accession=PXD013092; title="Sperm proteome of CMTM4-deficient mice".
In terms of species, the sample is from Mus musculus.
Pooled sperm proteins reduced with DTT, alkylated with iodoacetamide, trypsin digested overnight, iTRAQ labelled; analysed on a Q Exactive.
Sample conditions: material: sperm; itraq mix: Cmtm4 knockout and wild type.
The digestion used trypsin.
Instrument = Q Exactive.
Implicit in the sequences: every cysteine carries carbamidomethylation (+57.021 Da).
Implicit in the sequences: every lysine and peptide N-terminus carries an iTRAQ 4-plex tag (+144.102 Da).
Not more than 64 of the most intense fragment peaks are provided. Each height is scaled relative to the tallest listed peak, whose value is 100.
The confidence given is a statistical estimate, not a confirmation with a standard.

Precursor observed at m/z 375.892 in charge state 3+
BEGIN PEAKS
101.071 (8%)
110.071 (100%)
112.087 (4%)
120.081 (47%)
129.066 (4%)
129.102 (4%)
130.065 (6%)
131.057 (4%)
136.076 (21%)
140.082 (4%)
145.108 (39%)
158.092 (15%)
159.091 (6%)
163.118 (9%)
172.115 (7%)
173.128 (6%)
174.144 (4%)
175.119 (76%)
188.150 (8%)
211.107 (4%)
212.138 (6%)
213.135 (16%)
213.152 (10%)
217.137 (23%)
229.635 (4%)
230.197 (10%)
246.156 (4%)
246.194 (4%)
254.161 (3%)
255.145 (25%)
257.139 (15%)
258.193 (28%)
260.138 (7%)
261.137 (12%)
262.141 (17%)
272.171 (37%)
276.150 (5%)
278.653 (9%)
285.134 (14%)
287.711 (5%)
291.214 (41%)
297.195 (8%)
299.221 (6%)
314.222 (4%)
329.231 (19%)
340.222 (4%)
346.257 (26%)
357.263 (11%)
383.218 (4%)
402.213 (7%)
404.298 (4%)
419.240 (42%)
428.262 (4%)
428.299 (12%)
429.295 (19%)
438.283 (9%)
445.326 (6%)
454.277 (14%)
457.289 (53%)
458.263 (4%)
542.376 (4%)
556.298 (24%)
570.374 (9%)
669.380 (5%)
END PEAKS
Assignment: LAQIHFPR (0.99)
Modified residues: only the fixed ones
Intensity explained: 63%
Backbone bonds with an ion: 7 of 7
Precursor neutral mass: 1124.654 Da
Order taken from the database: none
Matched peaks: 101.07 [immonium Q]; 110.07 [immonium H]; 112.09 [immonium R-NH3]; 120.08 [immonium F]; 145.11 [intact tag]; 158.09 [y1-NH3]; 175.12 [y1]; 230.20 [a1]; 254.16 [y2-H2O]; 255.15 [y2-NH3]; 257.14 [int HF-CO]; 258.19 [b1]; 272.17 [y2]; 278.65 [y4^2]; 285.13 [int HF]; 329.23 [b2]; 402.21 [y3-NH3]; 419.24 [y3]; 429.30 [a3]; 457.29 [b3]; 542.38 [a4]; 556.30 [y4]; 570.37 [b4]; 669.38 [y5]